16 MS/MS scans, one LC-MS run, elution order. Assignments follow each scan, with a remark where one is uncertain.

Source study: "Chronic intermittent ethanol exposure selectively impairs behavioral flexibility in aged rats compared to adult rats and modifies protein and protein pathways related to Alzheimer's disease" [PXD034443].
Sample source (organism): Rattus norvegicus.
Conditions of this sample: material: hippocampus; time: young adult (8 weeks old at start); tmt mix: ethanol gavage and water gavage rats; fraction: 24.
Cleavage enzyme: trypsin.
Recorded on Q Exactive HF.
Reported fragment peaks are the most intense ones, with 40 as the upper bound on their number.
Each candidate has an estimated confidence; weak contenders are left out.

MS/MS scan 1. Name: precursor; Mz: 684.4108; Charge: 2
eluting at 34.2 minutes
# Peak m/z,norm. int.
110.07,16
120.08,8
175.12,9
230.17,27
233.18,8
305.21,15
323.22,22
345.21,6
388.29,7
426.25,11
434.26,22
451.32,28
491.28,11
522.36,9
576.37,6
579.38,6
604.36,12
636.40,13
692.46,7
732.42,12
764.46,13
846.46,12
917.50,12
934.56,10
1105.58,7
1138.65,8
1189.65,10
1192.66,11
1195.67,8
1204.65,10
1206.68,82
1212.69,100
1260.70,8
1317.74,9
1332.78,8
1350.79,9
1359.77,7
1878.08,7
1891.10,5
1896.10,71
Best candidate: (+304.21)-EGIQNAK(+304.21)
Estimated confidence: 99%
Could also be: none found
Theoretical neutral mass: 1366.8066 Da | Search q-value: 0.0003 | Precursor neutral mass: 1366.807 Da
Fragment matches: intact tag at 305.21; b1 at 434.26; y1 at 451.32; b2 at 491.28; y2 at 522.36; a3 at 576.37; b3 at 604.36; y3 at 636.40; b4 at 732.42; y4 at 764.46; b5 at 846.46; b6 at 917.50; y6 at 934.56

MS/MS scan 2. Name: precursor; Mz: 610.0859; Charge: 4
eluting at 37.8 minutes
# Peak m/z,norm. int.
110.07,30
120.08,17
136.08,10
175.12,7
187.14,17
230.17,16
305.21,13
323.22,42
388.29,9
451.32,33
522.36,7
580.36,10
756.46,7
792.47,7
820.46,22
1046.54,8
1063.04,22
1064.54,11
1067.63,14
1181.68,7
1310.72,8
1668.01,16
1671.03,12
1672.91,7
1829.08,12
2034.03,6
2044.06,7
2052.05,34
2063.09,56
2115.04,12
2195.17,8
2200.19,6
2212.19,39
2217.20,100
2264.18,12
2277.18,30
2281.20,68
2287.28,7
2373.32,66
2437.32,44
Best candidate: (+304.21)-FRPDM(+15.99)EEEEAK(+304.21)K(+304.21)
Estimated confidence: 60%
Could also be: none of these 40%
Precursor neutral mass: 2436.314 Da
Fragment matches: Imm-F at 120.08; intact tag at 305.21; y1 at 451.32; a4 at 792.47; b4 at 820.46; precursor at 2437.32

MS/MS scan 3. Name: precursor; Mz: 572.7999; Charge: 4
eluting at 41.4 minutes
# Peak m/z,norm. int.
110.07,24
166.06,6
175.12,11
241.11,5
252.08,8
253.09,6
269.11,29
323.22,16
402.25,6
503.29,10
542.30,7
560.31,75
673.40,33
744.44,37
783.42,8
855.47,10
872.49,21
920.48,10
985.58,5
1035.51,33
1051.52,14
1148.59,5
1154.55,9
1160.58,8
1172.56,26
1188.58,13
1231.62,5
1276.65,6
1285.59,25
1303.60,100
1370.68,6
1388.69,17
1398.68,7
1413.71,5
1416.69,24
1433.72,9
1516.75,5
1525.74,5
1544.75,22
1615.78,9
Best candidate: (+304.21)-MHTTFEHDIQALGTQVR
Estimated confidence: 99%
Could also be: none found
Theoretical neutral mass: 2287.1704 Da | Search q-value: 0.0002 | Precursor neutral mass: 2287.170 Da
Fragment matches: Imm-H at 110.07; y1 at 175.12; internal-HD at 253.09; y3 at 402.25; y4 at 503.29; y5-H2O at 542.30; y5 at 560.31; y6 at 673.40; y7 at 744.44; y8-NH3 at 855.47; y8 at 872.49; y9 at 985.58; b6 at 1051.52; a7 at 1160.58; b7 at 1188.58; b8-H2O at 1285.59; b8 at 1303.60; a9 at 1388.69; b9-H2O at 1398.68; b9 at 1416.69; a10 at 1516.75; b10 at 1544.75; b11 at 1615.78

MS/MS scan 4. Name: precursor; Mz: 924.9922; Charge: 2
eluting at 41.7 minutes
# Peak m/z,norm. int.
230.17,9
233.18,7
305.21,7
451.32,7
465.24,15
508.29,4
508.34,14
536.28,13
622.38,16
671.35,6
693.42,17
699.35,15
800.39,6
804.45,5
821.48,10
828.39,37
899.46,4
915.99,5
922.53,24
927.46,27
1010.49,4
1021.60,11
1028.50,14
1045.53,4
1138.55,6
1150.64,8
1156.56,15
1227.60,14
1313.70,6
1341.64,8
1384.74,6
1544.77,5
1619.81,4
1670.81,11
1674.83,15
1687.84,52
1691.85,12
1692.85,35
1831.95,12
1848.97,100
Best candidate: (+304.21)-C(+57.02)AYEVTQANGK(+304.21)
Estimated confidence: 99%
Could also be: none found
Theoretical neutral mass: 1847.9697 Da | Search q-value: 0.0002 | Precursor neutral mass: 1847.970 Da
Fragment matches: intact tag at 305.21; y1 at 451.32; b1 at 465.24; a2 at 508.29; y2 at 508.34; b2 at 536.28; y3 at 622.38; a3 at 671.35; y4 at 693.42; b3 at 699.35; a4 at 800.39; y5-NH3 at 804.45; y5 at 821.48; b4 at 828.39; a5 at 899.46; precursor-H2O++ at 915.99; y6 at 922.53; b5 at 927.46; b6-H2O at 1010.49; y7 at 1021.60; b6 at 1028.50; b7-H2O at 1138.55; y8 at 1150.64; b7 at 1156.56; b8 at 1227.60; y9 at 1313.70; b9 at 1341.64; y10 at 1384.74; precursor at 1848.97

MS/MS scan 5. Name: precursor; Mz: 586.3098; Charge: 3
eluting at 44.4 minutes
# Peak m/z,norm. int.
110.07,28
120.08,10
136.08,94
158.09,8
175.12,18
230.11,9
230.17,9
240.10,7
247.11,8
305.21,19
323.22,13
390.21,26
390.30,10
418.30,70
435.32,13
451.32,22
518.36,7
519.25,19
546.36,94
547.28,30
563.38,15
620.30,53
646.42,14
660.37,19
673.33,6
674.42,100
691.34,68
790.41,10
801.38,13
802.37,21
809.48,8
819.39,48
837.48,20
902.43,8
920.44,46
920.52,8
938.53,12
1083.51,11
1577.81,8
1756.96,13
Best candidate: (+304.21)-LQQYTQATESAGR
Estimated confidence: 99%
Could also be: none found
Theoretical neutral mass: 1755.9076 Da | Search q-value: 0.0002 | Precursor neutral mass: 1755.908 Da
Fragment matches: Imm-Y at 136.08; y1-NH3 at 158.09; y1 at 175.12; internal-TQ at 230.11; intact tag at 305.21; y4 at 390.21; a1 at 390.30; b1 at 418.30; a2 at 518.36; y5 at 519.25; b2 at 546.36; y6 at 620.30; a3 at 646.42; y7-H2O at 673.33; b3 at 674.42; y7 at 691.34; y8-H2O at 801.38; y8-NH3 at 802.37; a4 at 809.48; y8 at 819.39; b4 at 837.48; y9-H2O at 902.43; y9 at 920.44; b5-H2O at 920.52; b5 at 938.53; y10 at 1083.51

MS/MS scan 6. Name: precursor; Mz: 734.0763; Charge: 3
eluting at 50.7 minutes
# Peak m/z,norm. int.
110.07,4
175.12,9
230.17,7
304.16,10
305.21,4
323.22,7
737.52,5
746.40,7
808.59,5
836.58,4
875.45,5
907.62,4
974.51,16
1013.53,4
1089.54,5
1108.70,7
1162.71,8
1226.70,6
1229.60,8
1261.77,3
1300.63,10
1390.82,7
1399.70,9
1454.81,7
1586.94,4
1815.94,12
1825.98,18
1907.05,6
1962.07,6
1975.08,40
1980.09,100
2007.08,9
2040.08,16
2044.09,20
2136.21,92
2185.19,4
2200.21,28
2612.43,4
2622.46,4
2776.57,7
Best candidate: (+304.21)-K(+304.21)VAGM(+15.99)DVELTVEER
Estimated confidence: 99%
Could also be: none found
Theoretical neutral mass: 2199.2066 Da | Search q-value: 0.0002 | Precursor neutral mass: 2199.207 Da
Fragment matches: y1 at 175.12; y2 at 304.16; intact tag at 305.21; b1 at 737.52; y6 at 746.40; a2 at 808.59; b2 at 836.58; y7 at 875.45; b3 at 907.62; y8 at 974.51; y9 at 1089.54; b6-CH4SO at 1162.71; b6 at 1226.70; y11-CH4SO at 1229.60; b7-CH4SO at 1261.77; y12-CH4SO at 1300.63; b8-CH4SO at 1390.82; y13-CH4SO at 1399.70; b8 at 1454.81; precursor at 2200.21

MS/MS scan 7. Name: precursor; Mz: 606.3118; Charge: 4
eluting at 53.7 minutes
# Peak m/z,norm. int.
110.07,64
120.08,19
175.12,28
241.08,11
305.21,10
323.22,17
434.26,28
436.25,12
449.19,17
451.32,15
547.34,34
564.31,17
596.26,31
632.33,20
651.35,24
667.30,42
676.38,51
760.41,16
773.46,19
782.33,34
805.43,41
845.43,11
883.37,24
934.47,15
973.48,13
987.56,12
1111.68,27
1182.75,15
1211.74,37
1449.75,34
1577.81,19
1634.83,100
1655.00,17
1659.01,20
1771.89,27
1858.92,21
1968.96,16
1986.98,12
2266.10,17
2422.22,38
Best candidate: (+304.21)-MQSHGQWFEVDRTEVIR
Estimated confidence: 99%
Could also be: none found
Theoretical neutral mass: 2421.2184 Da | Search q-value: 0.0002 | Precursor neutral mass: 2421.218 Da
Fragment matches: Imm-H at 110.07; Imm-F at 120.08; y1 at 175.12; intact tag at 305.21; b1 at 436.25; b2 at 564.31; y10++ at 632.33; b3 at 651.35; y6 at 773.46; b5 at 845.43; b6 at 973.48; y8 at 987.56; y11 at 1449.75; y12 at 1577.81; y13 at 1634.83; y14 at 1771.89; y15 at 1858.92; y16-H2O at 1968.96; y16 at 1986.98; precursor at 2422.22

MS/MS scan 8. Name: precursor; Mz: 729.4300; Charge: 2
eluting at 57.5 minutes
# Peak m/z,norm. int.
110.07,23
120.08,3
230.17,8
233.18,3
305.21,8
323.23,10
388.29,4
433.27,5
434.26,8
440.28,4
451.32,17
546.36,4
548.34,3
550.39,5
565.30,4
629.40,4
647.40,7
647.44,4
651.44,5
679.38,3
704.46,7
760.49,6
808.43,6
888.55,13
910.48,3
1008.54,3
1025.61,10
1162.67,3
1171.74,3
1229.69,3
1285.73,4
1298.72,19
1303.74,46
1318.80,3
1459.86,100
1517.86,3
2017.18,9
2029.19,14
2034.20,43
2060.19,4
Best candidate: (+304.21)-EMLETVK(+304.21)
Estimated confidence: 90%
Could also be: none found
Theoretical neutral mass: 1456.8456 Da | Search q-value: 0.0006 | Precursor neutral mass: 1456.845 Da
Fragment matches: intact tag at 305.21; b1 at 434.26; y1 at 451.32; y2 at 550.39; b2 at 565.30; y3 at 651.44

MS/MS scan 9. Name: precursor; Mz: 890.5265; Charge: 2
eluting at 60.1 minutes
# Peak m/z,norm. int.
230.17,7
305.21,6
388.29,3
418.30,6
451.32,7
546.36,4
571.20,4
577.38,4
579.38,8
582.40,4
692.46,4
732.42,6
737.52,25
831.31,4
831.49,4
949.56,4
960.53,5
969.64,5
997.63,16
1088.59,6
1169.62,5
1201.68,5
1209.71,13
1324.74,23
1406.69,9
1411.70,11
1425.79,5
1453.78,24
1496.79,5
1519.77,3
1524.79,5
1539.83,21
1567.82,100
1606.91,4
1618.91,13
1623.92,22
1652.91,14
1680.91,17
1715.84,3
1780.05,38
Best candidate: (+304.21)-LQGEVEQLQK(+304.21)
Estimated confidence: 90%
Could also be: none found
Theoretical neutral mass: 1779.0387 Da | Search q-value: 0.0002 | Precursor neutral mass: 1779.038 Da
Fragment matches: intact tag at 305.21; b1 at 418.30; y1 at 451.32; b2 at 546.36; y2 at 579.38; y3 at 692.46; b4 at 732.42; b5 at 831.49; y5 at 949.56; b6 at 960.53; b7 at 1088.59; b8 at 1201.68; precursor at 1780.05

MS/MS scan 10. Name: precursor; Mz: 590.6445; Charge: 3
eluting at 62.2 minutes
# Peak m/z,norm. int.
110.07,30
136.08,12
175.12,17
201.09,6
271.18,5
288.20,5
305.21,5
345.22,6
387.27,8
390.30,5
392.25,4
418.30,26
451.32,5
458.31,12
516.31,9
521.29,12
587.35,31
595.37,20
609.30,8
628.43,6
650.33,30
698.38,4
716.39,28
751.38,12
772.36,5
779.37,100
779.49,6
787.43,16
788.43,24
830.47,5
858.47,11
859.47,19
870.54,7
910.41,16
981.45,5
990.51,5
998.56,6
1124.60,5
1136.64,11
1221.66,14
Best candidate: (+304.21)-GSC(+57.02)YPATGDLLVGR
Estimated confidence: 90%
Could also be: none found
Theoretical neutral mass: 1768.9103 Da | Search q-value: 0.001 | Precursor neutral mass: 1768.912 Da
Fragment matches: Imm-Y at 136.08; y1 at 175.12; intact tag at 305.21; b3 at 609.30; b4 at 772.36; y8 at 830.47; y10 at 998.56
Probable co-eluting peptide: (+304.21)-SEEEMAAEAEVLR, charge 3, m/z 589.96; its peaks: y2 at 288.20; y3 at 387.27; y4 at 516.31; b2 at 521.29; y5 at 587.35; b3 at 650.33; y6 at 716.39; b4 at 779.37; y7 at 787.43; y8 at 858.47; b5 at 910.41; b6 at 981.45

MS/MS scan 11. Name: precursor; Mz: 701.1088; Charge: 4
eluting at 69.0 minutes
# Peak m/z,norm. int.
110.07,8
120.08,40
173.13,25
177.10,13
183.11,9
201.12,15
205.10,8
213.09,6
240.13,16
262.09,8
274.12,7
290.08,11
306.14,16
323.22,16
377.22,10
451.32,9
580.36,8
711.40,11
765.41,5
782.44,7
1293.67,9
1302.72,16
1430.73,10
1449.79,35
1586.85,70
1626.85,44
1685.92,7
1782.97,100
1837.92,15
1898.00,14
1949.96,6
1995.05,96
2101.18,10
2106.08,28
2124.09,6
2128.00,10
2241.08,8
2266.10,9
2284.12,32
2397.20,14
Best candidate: (+304.21)-VTGFLC(+57.02)EPDPVHFSEAMEK(+304.21)
Estimated confidence: 60%
Could also be: none of these 40%
Precursor neutral mass: 2800.406 Da
Fragment matches: Imm-H at 110.07; Imm-F at 120.08; y1 at 451.32; y2 at 580.36; y3 at 711.40; y4-NH3 at 765.41; y4 at 782.44

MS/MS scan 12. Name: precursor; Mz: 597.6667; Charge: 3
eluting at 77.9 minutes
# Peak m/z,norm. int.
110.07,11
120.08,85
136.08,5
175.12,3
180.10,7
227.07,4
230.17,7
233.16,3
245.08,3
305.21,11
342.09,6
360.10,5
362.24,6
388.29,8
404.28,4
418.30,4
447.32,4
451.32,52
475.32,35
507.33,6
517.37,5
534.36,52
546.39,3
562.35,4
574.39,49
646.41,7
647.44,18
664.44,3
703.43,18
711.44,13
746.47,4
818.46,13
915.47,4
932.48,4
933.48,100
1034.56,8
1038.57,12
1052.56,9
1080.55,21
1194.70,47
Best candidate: (+304.21)-GLVEDDFLM(+15.99)K(+304.21)
Estimated confidence: 99%
Could also be: none found
Theoretical neutral mass: 1789.9781 Da | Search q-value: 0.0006 | Precursor neutral mass: 1789.978 Da
Fragment matches: Imm-F at 120.08; internal-ED-H2O at 227.07; internal-ED at 245.08; intact tag at 305.21; internal-EDD-H2O at 342.09; internal-EDD at 360.10; b1 at 362.24; a2 at 447.32; y1 at 451.32; b2 at 475.32; y2-CH4SO at 534.36; a3 at 546.39; b3 at 574.39; y3-CH4SO at 647.44; b4 at 703.43; y3 at 711.44; b5 at 818.46; b6-H2O at 915.47; b6 at 933.48; a7 at 1052.56; b7 at 1080.55

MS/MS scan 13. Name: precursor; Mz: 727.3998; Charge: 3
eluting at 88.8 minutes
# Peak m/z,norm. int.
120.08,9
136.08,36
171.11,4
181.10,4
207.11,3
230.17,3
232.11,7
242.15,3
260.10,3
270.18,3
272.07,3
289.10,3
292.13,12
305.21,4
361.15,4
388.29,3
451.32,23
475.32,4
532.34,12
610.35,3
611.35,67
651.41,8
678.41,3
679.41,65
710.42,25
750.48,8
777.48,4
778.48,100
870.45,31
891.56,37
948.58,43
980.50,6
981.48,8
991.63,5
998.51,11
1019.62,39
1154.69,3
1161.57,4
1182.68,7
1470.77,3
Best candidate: (+304.21)-GLGFVLGAYQC(+57.02)VC(+57.02)K(+304.21)
Estimated confidence: 99%
Could also be: none found
Theoretical neutral mass: 2179.1779 Da | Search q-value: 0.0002 | Precursor neutral mass: 2179.178 Da
Fragment matches: Imm-F at 120.08; Imm-Y at 136.08; internal-LG at 171.11; internal-C(+57.02)V-CO at 232.11; internal-LGA at 242.15; internal-C(+57.02)V at 260.10; internal-VLG at 270.18; internal-QC(+57.02) at 289.10; internal-YQ at 292.13; intact tag at 305.21; y1 at 451.32; b2 at 475.32; b3 at 532.34; y2 at 611.35; a4 at 651.41; b4 at 679.41; y3 at 710.42; a5 at 750.48; b5 at 778.48; y4 at 870.45; b6 at 891.56; b7 at 948.58; y5-NH3 at 981.48; a8 at 991.63; y5 at 998.51; b8 at 1019.62; a9 at 1154.69; y6 at 1161.57; b9 at 1182.68; b11 at 1470.77

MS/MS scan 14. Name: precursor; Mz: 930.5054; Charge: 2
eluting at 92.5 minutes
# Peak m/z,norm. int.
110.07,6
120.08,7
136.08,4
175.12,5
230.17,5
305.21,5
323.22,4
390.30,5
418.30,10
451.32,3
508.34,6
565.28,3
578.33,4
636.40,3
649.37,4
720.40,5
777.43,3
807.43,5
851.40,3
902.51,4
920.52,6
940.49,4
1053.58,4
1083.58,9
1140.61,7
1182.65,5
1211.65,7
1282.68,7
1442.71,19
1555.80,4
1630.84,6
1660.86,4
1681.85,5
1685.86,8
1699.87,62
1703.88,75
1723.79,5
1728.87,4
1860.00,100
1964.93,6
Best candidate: (+304.21)-LC(+57.02)AASLYVLGTMTR
Estimated confidence: 99%
Could also be: none found
Theoretical neutral mass: 1858.9970 Da | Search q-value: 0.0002 | Precursor neutral mass: 1858.996 Da
Fragment matches: Imm-Y at 136.08; y1 at 175.12; intact tag at 305.21; a1 at 390.30; b1 at 418.30; y5 at 565.28; b2 at 578.33; b3 at 649.37; b4 at 720.40; y7 at 777.43; b5 at 807.43; b6-H2O at 902.51; b6 at 920.52; y8 at 940.49; y9 at 1053.58; b7 at 1083.58; y10 at 1140.61; b8 at 1182.65; y11 at 1211.65; y12 at 1282.68; y13 at 1442.71; precursor at 1860.00

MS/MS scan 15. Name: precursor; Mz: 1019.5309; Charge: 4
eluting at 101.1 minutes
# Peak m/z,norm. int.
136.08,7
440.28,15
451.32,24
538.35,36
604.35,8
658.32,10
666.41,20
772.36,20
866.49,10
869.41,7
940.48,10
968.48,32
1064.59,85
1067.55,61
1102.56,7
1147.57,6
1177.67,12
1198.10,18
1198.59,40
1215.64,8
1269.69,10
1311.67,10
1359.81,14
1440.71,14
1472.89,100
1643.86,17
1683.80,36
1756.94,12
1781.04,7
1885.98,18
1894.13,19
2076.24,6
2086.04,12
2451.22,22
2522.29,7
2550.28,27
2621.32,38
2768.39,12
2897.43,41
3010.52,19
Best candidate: (+304.21)-SAIRDDNPVVMLENELMYGVAFELPTEAQSK(+304.21)
Estimated confidence: 90%
Could also be: none found
Theoretical neutral mass: 4074.0939 Da | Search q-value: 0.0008 | Precursor neutral mass: 4074.094 Da
Fragment matches: Imm-Y at 136.08; y1 at 451.32; y2 at 538.35; y3 at 666.41; y5 at 866.49; y7 at 1064.59; y8 at 1177.67; b18++ at 1198.10; b21++ at 1311.67; b23-H2O++ at 1440.71

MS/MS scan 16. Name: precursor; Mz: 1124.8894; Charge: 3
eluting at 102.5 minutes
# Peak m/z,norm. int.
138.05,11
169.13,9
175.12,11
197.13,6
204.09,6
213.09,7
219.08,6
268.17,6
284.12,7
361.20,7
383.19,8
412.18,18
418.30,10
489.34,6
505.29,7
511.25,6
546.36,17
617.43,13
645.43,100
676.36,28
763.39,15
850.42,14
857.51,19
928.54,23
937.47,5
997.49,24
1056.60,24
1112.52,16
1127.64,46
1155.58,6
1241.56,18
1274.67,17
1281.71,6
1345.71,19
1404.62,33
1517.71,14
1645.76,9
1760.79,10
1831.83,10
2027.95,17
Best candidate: (+304.21)-LAGVPDAQAM(+15.99)APVADQLYEDFSSPFAWR
Estimated confidence: 99%
Could also be: none found
Theoretical neutral mass: 3371.6457 Da | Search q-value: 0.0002 | Precursor neutral mass: 3371.646 Da
Fragment matches: internal-VP-CO at 169.13; y1 at 175.12; internal-VP at 197.13; internal-PD at 213.09; internal-AM(+15.99) at 219.08; internal-APV at 268.17; internal-PDA at 284.12; y2 at 361.20; internal-VPDA at 383.19; internal-PDAQ at 412.18; b1 at 418.30; b2 at 489.34; internal-PVADQ at 511.25; b3 at 546.36; a4 at 617.43; b4 at 645.43; y5 at 676.36; y6 at 763.39; y7 at 850.42; b6 at 857.51; b7 at 928.54; y8 at 997.49; b8 at 1056.60; y9 at 1112.52; b9 at 1127.64; y10 at 1241.56; b10 at 1274.67; b11-CH4SO at 1281.71; b11 at 1345.71; y11 at 1404.62; y12 at 1517.71; y13 at 1645.76; y14 at 1760.79; y15 at 1831.83; y17 at 2027.95